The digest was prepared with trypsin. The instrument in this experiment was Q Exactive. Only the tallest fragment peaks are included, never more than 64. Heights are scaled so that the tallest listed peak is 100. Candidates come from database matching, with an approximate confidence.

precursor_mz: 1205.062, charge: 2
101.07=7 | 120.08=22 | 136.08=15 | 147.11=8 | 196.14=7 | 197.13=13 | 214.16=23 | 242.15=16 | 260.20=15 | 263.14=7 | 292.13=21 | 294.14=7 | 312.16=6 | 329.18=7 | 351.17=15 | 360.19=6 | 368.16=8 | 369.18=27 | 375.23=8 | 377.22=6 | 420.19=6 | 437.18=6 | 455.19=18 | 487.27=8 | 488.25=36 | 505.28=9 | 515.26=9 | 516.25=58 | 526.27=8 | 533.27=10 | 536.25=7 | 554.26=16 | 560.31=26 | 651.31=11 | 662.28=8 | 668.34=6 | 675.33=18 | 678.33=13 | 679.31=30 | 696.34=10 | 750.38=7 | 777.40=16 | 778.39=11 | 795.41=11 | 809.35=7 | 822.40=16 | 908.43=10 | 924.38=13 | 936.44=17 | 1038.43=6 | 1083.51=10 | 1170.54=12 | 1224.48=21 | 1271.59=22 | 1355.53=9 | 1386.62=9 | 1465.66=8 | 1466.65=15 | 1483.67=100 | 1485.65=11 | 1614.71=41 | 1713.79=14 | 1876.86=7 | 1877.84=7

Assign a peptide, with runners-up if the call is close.
QLSGFYVMPDTSFNFDNADLK
Estimated probability: 0.99

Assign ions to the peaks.
1483.67 y13, 516.25 b5-NH3, 1614.71 y14, 679.31 b6-NH3, 369.18 b4-NH3, 560.31 y5, 214.16 a2, 120.08 Imm-F, 1271.59 y11, 292.13 int(SGF), 455.19 int(SGFY), 675.33 y6, 936.44 y8, 242.15 b2, 822.40 y7, 777.40 b7-H2O, 260.20 y2, 1466.65 y13-NH3, 136.08 Imm-Y, 1713.79 y15, 678.33 b6-H2O, 1170.54 y10, 778.39 b7-NH3, 795.41 b7, 533.27 b5, 696.34 b6, 1083.51 y9, 908.43 b8-H2O, 1386.62 y12, 505.28 a5, 515.26 b5-H2O, 1465.66 y13-H2O, 375.23 y3, 662.28 int(PDTSFN), 147.11 y1, 368.16 int(GFY), 329.18 b3, 101.07 a1, 263.14 int(YV), 1876.86 y16, 668.34 a6, 312.16 b3-NH3

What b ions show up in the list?
b2, b3, b5, b6 and b7.

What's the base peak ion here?
You are looking at y13 at m/z 1483.67, which corresponds to the last 13 residues (PDTSFNFDNADLK), charge 1+.

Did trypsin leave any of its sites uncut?
Missed cleavages: none.

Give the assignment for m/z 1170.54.
m/z 1170.54 is identified as y10, representing the last 10 residues (SFNFDNADLK), charge 1+.